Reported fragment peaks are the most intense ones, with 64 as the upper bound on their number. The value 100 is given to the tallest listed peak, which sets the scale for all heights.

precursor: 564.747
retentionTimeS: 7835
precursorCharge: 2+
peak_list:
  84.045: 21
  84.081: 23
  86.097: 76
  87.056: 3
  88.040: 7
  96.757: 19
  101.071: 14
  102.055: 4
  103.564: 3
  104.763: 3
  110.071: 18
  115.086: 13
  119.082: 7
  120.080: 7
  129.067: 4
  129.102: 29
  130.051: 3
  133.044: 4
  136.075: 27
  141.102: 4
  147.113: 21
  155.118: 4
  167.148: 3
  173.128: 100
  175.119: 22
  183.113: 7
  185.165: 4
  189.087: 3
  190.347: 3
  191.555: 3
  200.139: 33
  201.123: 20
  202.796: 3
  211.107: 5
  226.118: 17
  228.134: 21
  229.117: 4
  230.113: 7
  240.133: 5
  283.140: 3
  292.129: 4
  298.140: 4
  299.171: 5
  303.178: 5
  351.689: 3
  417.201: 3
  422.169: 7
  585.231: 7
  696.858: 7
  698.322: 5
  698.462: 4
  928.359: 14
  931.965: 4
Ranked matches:
  SLDDLYC[+57.0215]DK - near certain, 99%
Modifications: carbamidomethylation on C7; Calculated monoisotopic mass: 1127.4805 Da; Explained intensity: 55%; Cleavages seen: 5 of 8; Precursor neutral mass: 1127.479 Da; Order not shown by the fragments: S1-L2, C7-D8
Annotation:
173.128  a(2)
86.097  imm. L/I
129.102  y(1)-H2O
136.075  imm. Y
84.081  imm. K-NH3
147.113  y(1)
201.123  b(2)
928.359  y(7)
585.231  y(4)
183.113  b(2)-H2O
88.040  imm. D
422.169  y(3)
698.322  y(5)
229.117  internal LD
298.140  b(3)-H2O
133.044  imm. C(cam)

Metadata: Sampled organism(s): Trichoplax sp. H2. Proteolytic enzyme: trypsin. Which instrument and fragmentation? Q Exactive and HCD.